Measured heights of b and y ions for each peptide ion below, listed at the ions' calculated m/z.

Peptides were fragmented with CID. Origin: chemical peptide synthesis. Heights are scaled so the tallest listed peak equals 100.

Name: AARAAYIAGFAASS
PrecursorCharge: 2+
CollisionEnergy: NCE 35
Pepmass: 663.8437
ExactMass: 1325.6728
mz: [193.082, 264.119, 299.183, 335.156, 359.206, 370.220, 394.724, 423.235, 441.257, 482.225, 496.769, 532.288, 539.246, 567.806, 592.807, 604.320, 610.283, 611.322, 628.325, 717.404, 723.367, 788.441, 845.463, 886.430, 957.468, 992.531, 1028.505, 1063.568, 1134.605, 1184.606, 1221.637]
rel: [2, 2, 4, 6, 1, 2, 1, 1, 9, 8, 18, 69, 13, 78, 4, 13, 28, 100, 1, 35, 10, 31, 9, 6, 1, 38, 2, 22, 20, 1, 1]
ann: ["y2", "y3", "b3", "y4", "b7²⁺", "b4", "b8²⁺", "b9²⁺", "b5", "y5", "b10²⁺", "b11²⁺", "y6", "b12²⁺", "y12²⁺", "b6", "y7", "b13²⁺", "y13²⁺", "b7", "y8", "b8", "b9", "y9", "y10", "b10", "y11", "b11", "b12", "y12", "b13"]

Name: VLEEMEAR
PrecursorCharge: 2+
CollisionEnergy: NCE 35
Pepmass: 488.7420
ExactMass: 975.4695
mz: [175.119, 213.160, 246.156, 253.623, 318.145, 342.202, 375.199, 382.666, 439.208, 471.245, 506.239, 602.285, 635.282, 731.328, 764.324, 802.365, 877.408]
rel: [2, 29, 9, 1, 1, 7, 9, 5, 7, 7, 15, 4, 26, 4, 100, 2, 6]
ann: ["y1", "b2", "y2", "y4²⁺", "y5²⁺", "b3", "y3", "y6²⁺", "y7²⁺", "b4", "y4", "b5", "y5", "b6", "y6", "b7", "y7"]

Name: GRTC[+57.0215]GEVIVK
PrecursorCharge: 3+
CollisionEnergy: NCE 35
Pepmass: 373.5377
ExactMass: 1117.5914
mz: [147.113, 158.092, 180.136, 214.130, 229.670, 238.108, 246.181, 266.618, 294.192, 315.178, 322.703, 331.140, 359.265, 380.674, 402.718, 437.216, 453.242, 458.334, 475.208, 486.750, 531.292, 532.230, 587.376, 644.398, 661.272, 760.341, 873.425]
rel: [21, 1, 5, 7, 27, 10, 19, 19, 4, 4, 27, 100, 78, 25, 2, 31, 11, 82, 17, 31, 8, 10, 10, 13, 20, 5, 3]
ann: ["y1", "b3²⁺", "y3²⁺", "b2", "y4²⁺", "b4²⁺", "y2", "b5²⁺", "y5²⁺", "b3", "y6²⁺", "b6²⁺", "y3", "b7²⁺", "y7²⁺", "b8²⁺", "y8²⁺", "y4", "b4", "b9²⁺", "y9²⁺", "b5", "y5", "y6", "b6", "b7", "b8"]

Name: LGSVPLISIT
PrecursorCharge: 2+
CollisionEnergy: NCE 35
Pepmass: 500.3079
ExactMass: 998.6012
mz: [171.113, 233.150, 258.145, 320.182, 357.213, 433.266, 454.266, 546.350, 567.350, 643.403, 680.434, 742.471, 767.466, 829.503, 880.550, 886.524]
rel: [1, 1, 2, 38, 17, 7, 5, 1, 4, 45, 100, 2, 3, 1, 11, 1]
ann: ["b2", "y2", "b3", "y3", "b4", "y4", "b5", "y5", "b6", "y6", "b7", "y7", "b8", "y8", "b9", "y9"]